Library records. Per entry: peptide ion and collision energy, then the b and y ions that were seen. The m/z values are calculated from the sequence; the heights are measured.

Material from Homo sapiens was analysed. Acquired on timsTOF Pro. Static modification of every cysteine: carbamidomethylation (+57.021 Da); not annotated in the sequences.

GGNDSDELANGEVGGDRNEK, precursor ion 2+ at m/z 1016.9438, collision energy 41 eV
1245.582 (int. 8412) y12
1060.502 (int. 4755) y10
1030.407 (int. 3049) b11
973.386 (int. 6342) b10
859.343 (int. 3779) b9
788.306 (int. 1463) b8
775.369 (int. 4145) y7
718.348 (int. 3537) y6
675.222 (int. 1341) b7
546.299 (int. 9999) y4
546.179 (int. 4389) b6

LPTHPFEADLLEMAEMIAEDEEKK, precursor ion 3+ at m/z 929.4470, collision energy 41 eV
1423.644 (int. 1177) y12
1363.689 (int. 3921) b12
1337.125 (int. 5390) y23²⁺
1292.604 (int. 3332) y11
1234.647 (int. 1568) b11
1221.567 (int. 2059) y10
1169.545 (int. 3332) y20²⁺
1121.563 (int. 3235) b10
1092.524 (int. 2254) y9
1008.479 (int. 1078) b9
1005.489 (int. 6078) b18²⁺
961.484 (int. 1177) y8
893.452 (int. 3039) b8
848.400 (int. 7548) y7
847.908 (int. 5097) b15²⁺
833.389 (int. 4804) y14²⁺
822.414 (int. 4314) b7
783.387 (int. 3628) b14²⁺
777.362 (int. 8139) y6
776.847 (int. 3628) y13²⁺
747.869 (int. 9999) b13²⁺
712.326 (int. 3823) y12²⁺
693.372 (int. 4509) b6
682.348 (int. 5585) b12²⁺
648.320 (int. 7157) y5
646.806 (int. 2549) y11²⁺
611.287 (int. 4314) y10²⁺
561.285 (int. 7939) b10²⁺
546.766 (int. 6274) y9²⁺
533.293 (int. 2744) y4
504.743 (int. 4411) b9²⁺
449.251 (int. 2744) b4
389.185 (int. 3332) y6²⁺
211.144 (int. 2157) b2

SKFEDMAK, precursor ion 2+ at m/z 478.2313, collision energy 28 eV
868.423 (int. 1964) y7
809.350 (int. 4196) b7
740.328 (int. 9999) y6
738.313 (int. 982) b6
607.272 (int. 3571) b5
593.260 (int. 4821) y5
464.217 (int. 8124) y4
363.203 (int. 4465) b3
349.190 (int. 7055) y3

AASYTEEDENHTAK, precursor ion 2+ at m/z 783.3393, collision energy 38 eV
1419.566 (int. 2553) b13
1348.529 (int. 1277) b12
1336.565 (int. 2553) y11
1247.481 (int. 3510) b11
1173.502 (int. 8510) y10
1110.422 (int. 2766) b10
1072.454 (int. 9784) y9
943.412 (int. 3618) y8
867.337 (int. 2446) b8
814.369 (int. 9999) y7
752.310 (int. 2446) b7
699.342 (int. 7128) y6
623.267 (int. 5317) b6
570.299 (int. 2234) y5
494.225 (int. 4892) b5
456.257 (int. 8510) y4
393.177 (int. 2873) b4
319.198 (int. 3830) y3
230.114 (int. 4148) b3
218.150 (int. 7553) y2

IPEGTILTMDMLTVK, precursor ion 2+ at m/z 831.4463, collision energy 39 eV
1515.780 (int. 6664) b14
1451.748 (int. 5185) y13
1322.706 (int. 1357) y12
1265.684 (int. 3086) y11
1164.637 (int. 6791) y10
1071.539 (int. 2715) b10
1051.553 (int. 7406) y9
956.512 (int. 3210) b9
938.469 (int. 2593) y8
837.421 (int. 4938) y7
825.472 (int. 1235) b8
724.424 (int. 1482) b7
706.380 (int. 7284) y6
611.340 (int. 7900) b6
591.353 (int. 9750) y5
498.256 (int. 9257) b5
460.313 (int. 8642) y4
397.208 (int. 3579) b4
347.229 (int. 4196) y3
340.187 (int. 9999) b3
246.181 (int. 9628) y2

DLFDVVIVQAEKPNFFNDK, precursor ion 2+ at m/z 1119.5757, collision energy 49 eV
1209.590 (int. 3889) y10
1100.599 (int. 8705) b10
901.503 (int. 4443) b8
802.435 (int. 4628) b7
689.350 (int. 1852) b6
590.282 (int. 4628) b5
376.187 (int. 4260) b3
376.183 (int. 9999) y3

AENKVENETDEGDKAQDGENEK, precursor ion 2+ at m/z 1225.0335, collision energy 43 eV
1434.598 (int. 2127) y13
1015.469 (int. 7021) b9
819.348 (int. 5532) y7
671.336 (int. 8295) b6
576.262 (int. 9999) y5
542.293 (int. 4892) b5

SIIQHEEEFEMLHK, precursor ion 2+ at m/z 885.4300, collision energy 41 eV
1373.604 (int. 1190) b11
1328.594 (int. 6308) y10
1242.564 (int. 3215) b10
1191.535 (int. 1190) y9
1113.521 (int. 4047) b9
1062.492 (int. 5952) y8
804.407 (int. 7260) y6
708.367 (int. 4760) b6
657.339 (int. 4880) y5
579.325 (int. 3808) b5
528.296 (int. 6191) y4
442.266 (int. 2976) b4
397.256 (int. 6191) y3
284.172 (int. 9999) y2
201.123 (int. 5356) b2

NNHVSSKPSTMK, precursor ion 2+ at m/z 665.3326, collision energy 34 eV
1101.572 (int. 1546) y10
964.513 (int. 2990) y9
865.445 (int. 5825) y8
864.432 (int. 2474) b8
778.413 (int. 1443) y7
767.379 (int. 2937) b7
691.381 (int. 5102) y6
639.284 (int. 619) b6
563.286 (int. 9999) y5
552.253 (int. 3042) b5
466.233 (int. 3506) y4
465.220 (int. 7680) b4
379.201 (int. 2474) y3
366.152 (int. 7626) b3
278.153 (int. 4123) y2
229.093 (int. 1134) b2